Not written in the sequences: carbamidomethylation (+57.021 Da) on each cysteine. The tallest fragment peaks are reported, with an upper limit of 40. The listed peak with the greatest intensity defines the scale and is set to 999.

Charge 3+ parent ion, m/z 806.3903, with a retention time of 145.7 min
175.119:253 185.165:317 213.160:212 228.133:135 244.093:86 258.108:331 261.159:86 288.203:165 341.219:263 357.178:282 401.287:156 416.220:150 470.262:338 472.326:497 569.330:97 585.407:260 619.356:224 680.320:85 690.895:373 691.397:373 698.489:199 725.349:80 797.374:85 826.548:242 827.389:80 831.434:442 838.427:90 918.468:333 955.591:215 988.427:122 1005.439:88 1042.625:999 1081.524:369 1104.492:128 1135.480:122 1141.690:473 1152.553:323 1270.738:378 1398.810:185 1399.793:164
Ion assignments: y1 = 175.119 | y4-NH3++ = 228.133 | y2 = 288.203 | y7++ = 416.220 | y5 = 619.356 | y7 = 831.434 | y8 = 918.468 | b8 = 1005.439 | y9 = 1081.524 | b9-NH3 = 1135.480 | y10 = 1152.553
Sequence: NNQGYEWLFIAYSPDFSPIR
Conf.: 0.90
Elemental formula: C114H157N27O32 | Monoisotopic mass: 2416.1488 Da | Precursor error: +0.1 ppm | Backbone bonds with an ion: 8 of 19 | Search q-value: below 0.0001 | From protein: ADF-H domain-containing protein (NEMVEDRAFT_v1g181605, A7RT59) | Protein positions: 77-96 | Order not shown by the fragments: N1-L8, F9-I10, P14-D15, F16-P18
Probable co-eluting peptide: IVQEVSEQLIALLR (2+), giving b2 = 213.160 | b3 = 341.219 | y3 = 401.287 | b4 = 470.262 | y4 = 472.326 | b5 = 569.330 | y5 = 585.407 | y6 = 698.489 | y7 = 826.548 | y8 = 955.591 | y9 = 1042.625 | y10 = 1141.690 | y11 = 1270.738

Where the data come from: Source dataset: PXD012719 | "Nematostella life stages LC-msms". The sample was taken from Nematostella vectensis. Protein cleavage by trypsin. Recorded with HCD fragmentation (instrument: Q Exactive).